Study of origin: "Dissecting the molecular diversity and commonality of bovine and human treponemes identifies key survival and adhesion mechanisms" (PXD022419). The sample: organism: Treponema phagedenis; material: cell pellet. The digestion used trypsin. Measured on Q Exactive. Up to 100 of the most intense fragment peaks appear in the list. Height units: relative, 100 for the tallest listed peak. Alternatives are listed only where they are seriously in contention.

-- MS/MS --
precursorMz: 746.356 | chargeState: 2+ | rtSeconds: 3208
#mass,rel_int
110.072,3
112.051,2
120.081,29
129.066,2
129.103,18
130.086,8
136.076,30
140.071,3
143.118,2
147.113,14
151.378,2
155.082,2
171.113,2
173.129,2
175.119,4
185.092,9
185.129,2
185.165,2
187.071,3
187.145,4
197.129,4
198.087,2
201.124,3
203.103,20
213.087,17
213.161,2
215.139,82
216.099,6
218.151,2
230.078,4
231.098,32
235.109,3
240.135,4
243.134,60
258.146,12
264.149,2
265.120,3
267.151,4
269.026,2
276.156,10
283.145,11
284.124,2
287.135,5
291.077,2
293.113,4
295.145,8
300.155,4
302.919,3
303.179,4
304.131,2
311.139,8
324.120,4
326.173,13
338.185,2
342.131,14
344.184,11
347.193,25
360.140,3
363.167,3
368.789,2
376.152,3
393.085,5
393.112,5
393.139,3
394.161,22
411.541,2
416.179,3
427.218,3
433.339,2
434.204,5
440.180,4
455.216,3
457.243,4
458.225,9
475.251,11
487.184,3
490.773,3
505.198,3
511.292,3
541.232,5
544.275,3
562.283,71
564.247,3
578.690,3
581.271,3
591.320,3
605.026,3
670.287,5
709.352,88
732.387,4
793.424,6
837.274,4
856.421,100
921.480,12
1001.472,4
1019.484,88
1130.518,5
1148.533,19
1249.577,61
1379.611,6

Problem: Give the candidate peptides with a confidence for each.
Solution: IETEYFFSQAEK
Estimated probability: 99%
Competing matches: none

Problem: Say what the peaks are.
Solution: y7 856.421; y8 1019.484; y6 709.352; a2 215.139; y5 562.283; y10 1249.577; b2 243.134; internal-ET 231.098; immonium Y 136.076; immonium F 120.081; y3 347.193; internal-TEY 394.161; internal-ET-CO 203.103; y9 1148.533; y1-H2O 129.103; internal-ET-H2O 213.087; internal-ETE-H2O 342.131; y1 147.113; b3-H2O 326.173; y2-H2O 258.146; y4 475.251; b3 344.184; internal-YF-CO 283.145; y2 276.156; y4-NH3 458.225; y1-NH3 130.086; internal-FF 295.145; internal-YF 311.139; internal-SQ 216.099; internal-TEYF 541.232; internal-FSQA 434.204; internal-SQA 287.135; y9-H2O 1130.518; y8-H2O 1001.472; internal-FF-CO 267.151; y4-H2O 457.243; internal-EYF 440.180; internal-EY 293.113; internal-FSQ 363.167; internal-SQAE 416.179; internal-TEY-H2O 376.152; y5-H2O 544.275; internal-EY-CO 265.120; internal-ETE 360.140; b4-H2O 455.216; internal-FS 235.109; internal-SQ-H2O 198.087

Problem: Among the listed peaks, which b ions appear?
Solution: b2 and b3.

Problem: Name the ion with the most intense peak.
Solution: The ion at m/z 856.421 is y7, corresponding to the last 7 residues (FFSQAEK), charge 1+.

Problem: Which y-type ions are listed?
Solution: y1, y2, y3, y4, y5, y6, y7, y8, y9 and y10.

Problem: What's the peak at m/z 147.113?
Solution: m/z 147.113: y1, the last residue (K), charge 1+.